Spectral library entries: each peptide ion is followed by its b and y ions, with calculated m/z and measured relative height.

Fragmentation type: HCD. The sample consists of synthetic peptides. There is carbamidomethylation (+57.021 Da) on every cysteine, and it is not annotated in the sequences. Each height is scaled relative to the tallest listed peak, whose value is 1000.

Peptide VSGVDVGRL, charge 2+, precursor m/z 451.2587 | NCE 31
(132.102,60) = y1
(187.108,250) = b2
(244.129,110) = b3
(345.224,120) = y3
(444.293,440) = y4
(559.320,690) = y5
(658.388,110) = y6
(715.410,840) = y7
(802.442,1000) = y8

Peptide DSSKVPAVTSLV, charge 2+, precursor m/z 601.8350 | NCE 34
(118.086,120) = y1
(203.066,130) = b2
(231.170,480) = y2
(290.098,10) = b3
(307.661,50) = b6^2+
(318.202,50) = y3
(343.179,120) = b7^2+
(392.714,380) = b8^2+
(418.193,170) = b4
(419.250,40) = y4
(443.237,140) = b9^2+
(517.262,560) = b5
(614.314,30) = b6
(685.352,1000) = b7
(784.420,410) = b8
(885.468,70) = b9
(972.500,180) = b10
(1085.584,20) = b11

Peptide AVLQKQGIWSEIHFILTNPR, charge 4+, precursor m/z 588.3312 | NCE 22
(171.113,163) = b2
(284.197,35) = b3
(412.255,23) = b4
(419.761,58) = b8^2+
(487.262,23) = y4
(504.937,81) = y12^3+
(512.801,35) = b9^2+
(555.825,35) = y9^2+
(584.326,47) = b15^3+
(600.346,23) = y5
(620.346,35) = y10^2+
(620.838,23) = b11^2+
(647.023,70) = y16^3+
(663.862,140) = y11^2+
(668.409,12) = b6
(689.709,151) = y17^3+
(713.430,23) = y6
(725.430,58) = b7
(727.404,1000) = y18^3+
(756.902,360) = y12^2+
(760.427,12) = y19^3+
(838.515,47) = b8
(841.954,12) = y14^2+
(860.499,12) = y7

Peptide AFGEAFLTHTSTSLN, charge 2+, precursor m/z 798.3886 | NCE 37
(133.061,910) = y1
(219.113,1000) = b2
(246.145,260) = y2
(276.134,630) = b3
(333.177,30) = y3
(405.177,350) = b4
(434.225,10) = y4
(476.214,110) = b5
(622.304,30) = y6
(736.366,30) = b7
(759.363,160) = y7
(837.414,30) = b8
(860.411,90) = y8
(973.495,50) = y9
(974.473,70) = b9
(1075.521,60) = b10
(1120.563,60) = y10
(1162.553,30) = b11
(1191.600,60) = y11
(1263.600,10) = b12
(1350.632,20) = b13
(1377.664,40) = y13

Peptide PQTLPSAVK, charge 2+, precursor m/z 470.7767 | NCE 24
(147.113,160) = y1
(226.119,690) = b2
(246.181,60) = y2
(317.218,10) = y3
(327.166,130) = b3
(404.250,20) = y4
(422.250,110) = y8^2+
(440.250,100) = b4
(501.303,350) = y5
(614.387,140) = y6
(624.335,10) = b6
(695.372,80) = b7
(715.435,1000) = y7
(794.441,50) = b8
(843.493,220) = y8

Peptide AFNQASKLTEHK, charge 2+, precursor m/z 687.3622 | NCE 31
(147.113,270) = y1
(219.113,500) = b2
(284.172,750) = y2
(333.156,280) = b3
(413.214,120) = y3
(461.214,220) = b4
(514.262,450) = y4
(521.288,100) = y9^2+
(532.251,260) = b5
(578.309,1000) = y10^2+
(614.309,290) = b11^2+
(627.346,300) = y5
(651.844,390) = y11^2+
(755.441,190) = y6
(842.473,820) = y7
(860.462,190) = b8
(913.510,840) = y8
(961.510,110) = b9
(1041.569,210) = y9
(1090.553,370) = b10
(1155.612,350) = y10
(1227.612,110) = b11